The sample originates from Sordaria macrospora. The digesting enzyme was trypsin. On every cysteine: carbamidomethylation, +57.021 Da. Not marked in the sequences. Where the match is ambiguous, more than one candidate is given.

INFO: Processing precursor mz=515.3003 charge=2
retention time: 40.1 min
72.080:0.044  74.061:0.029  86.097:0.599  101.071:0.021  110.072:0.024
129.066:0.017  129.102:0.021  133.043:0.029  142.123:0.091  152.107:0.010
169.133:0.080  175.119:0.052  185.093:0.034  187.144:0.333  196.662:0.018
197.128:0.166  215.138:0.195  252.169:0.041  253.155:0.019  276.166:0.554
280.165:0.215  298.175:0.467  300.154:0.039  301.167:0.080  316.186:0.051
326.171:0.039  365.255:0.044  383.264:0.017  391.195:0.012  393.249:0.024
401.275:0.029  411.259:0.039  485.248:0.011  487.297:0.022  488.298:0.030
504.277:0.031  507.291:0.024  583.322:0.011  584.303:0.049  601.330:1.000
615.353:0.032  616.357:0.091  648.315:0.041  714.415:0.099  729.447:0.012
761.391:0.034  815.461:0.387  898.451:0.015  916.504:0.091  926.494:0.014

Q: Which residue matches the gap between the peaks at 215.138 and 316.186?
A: Measured gap 101.048 versus residue mass 101.048: a match to threonine (T).

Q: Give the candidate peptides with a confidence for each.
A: ITTIPLDTR
P(correct): 99%

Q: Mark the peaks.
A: 175.119 is y1 +R, 276.166 is y2 +T, 391.195 is y3 +D, 504.277 is y4 +L, 601.330 is y5 +P, 301.167 is y5++, 714.415 is y6 +I, 815.461 is y7 +T, 916.504 is y8 +T, 215.138 is b2 +IT, 316.186 is b3 +T, 583.322 is y5-H2O, 584.303 is y5-NH3, 197.128 is b2-H2O, 298.175 is b3-H2O, 411.259 is b4-H2O, 187.144 is a2, 326.171 is internal PLD, 74.061 is immonium T, 86.097 is immonium L/I